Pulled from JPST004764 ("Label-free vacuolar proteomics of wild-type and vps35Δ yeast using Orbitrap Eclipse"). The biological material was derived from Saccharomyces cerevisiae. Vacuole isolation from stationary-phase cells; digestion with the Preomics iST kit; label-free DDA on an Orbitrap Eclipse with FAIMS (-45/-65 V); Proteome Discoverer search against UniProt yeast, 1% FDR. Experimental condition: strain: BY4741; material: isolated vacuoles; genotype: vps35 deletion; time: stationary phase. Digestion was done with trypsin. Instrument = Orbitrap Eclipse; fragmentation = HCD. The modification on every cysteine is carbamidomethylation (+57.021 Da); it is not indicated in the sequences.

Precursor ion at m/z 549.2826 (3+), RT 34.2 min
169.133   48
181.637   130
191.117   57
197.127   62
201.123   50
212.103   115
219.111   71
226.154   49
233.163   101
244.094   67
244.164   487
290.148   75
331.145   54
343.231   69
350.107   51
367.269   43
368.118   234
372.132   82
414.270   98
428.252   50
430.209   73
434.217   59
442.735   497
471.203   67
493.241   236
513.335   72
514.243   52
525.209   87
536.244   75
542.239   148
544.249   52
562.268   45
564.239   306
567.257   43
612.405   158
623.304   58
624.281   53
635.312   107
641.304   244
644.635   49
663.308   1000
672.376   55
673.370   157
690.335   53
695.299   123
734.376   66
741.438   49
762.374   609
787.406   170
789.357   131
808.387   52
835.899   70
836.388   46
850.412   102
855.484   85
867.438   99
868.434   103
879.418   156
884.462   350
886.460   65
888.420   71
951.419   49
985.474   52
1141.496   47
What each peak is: 663.31 [b6]; 762.37 [b7]; 442.74 [y8++]; 244.16 [y2]; 884.46 [y8]; 564.24 [b5]; 641.30 [int(PNCVAV)]; 368.12 [b3]; 787.41 [y7]; 673.37 [y6]; 542.24 [int(PNCVA)]; 212.10 [int(PN)]; 635.31 [a6]; 868.43 [y8-NH3 M+1]; 867.44 [y8-NH3]; 414.27 [y4]; 372.13 [int(PNC)]; 536.24 [a5]; 430.21 [int(CVAV)]; 513.34 [y5]; 343.23 [y3]; 471.20 [int(VPNC)]; 734.38 [a7]; 197.13 [int(PV)]; 434.22 [y8-NH3++]; 350.11 [b3-H2O]; 226.15 [y2-H2O]; 169.13 [int(PV-CO)]; 567.26 [b10++]
Sequences that fit:
#1 DDHPVVVPNCVAVPK, high
Formula: C72H116N20O22S
Backbone bonds with an ion: 10 of 14
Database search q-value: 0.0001
Organism: Saccharomyces cerevisiae
Observed mass: 1644.826 Da
Order not shown by the fragments: D1-H3, P4-V5, P14-K15